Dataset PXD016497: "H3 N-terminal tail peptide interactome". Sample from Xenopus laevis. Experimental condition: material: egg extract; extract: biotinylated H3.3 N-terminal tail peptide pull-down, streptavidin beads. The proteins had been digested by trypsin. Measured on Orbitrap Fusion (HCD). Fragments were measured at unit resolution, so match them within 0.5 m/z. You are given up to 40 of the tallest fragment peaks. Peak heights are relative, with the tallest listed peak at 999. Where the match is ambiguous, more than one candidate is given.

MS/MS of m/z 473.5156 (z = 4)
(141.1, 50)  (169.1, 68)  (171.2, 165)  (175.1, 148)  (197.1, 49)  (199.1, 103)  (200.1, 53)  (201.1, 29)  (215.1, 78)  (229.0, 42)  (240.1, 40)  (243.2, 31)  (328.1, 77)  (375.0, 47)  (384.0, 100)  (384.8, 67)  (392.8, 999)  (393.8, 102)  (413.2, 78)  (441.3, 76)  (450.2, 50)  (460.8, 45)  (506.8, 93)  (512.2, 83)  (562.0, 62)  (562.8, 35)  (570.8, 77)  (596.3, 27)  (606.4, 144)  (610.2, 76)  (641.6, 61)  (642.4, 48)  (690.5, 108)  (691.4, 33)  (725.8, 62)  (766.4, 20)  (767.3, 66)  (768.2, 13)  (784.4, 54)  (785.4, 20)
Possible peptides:
* VVEIAPAAQLDPQLRDR: 99%
Monoisotopic mass: 1890.0323 Da
Backbone bonds with an ion: 10 of 16
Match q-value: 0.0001
Taxon: Xenopus laevis
Precursor neutral mass: 1890.033 Da
Order not shown by the fragments: P6-A7, P12-D16
What each peak is:
y6 2+: 392.8
a2: 171.2
y1: 175.1
y10 2+: 606.4
y12 2+: 690.5
b2: 199.1
y8 2+: 506.8
b5: 512.2
b3: 328.1
y9 2+: 570.8
b4: 441.3
y13 2+: 725.8
y6: 784.4
y7 2+: 450.2
y6-H2O: 766.4
y6 13C: 785.4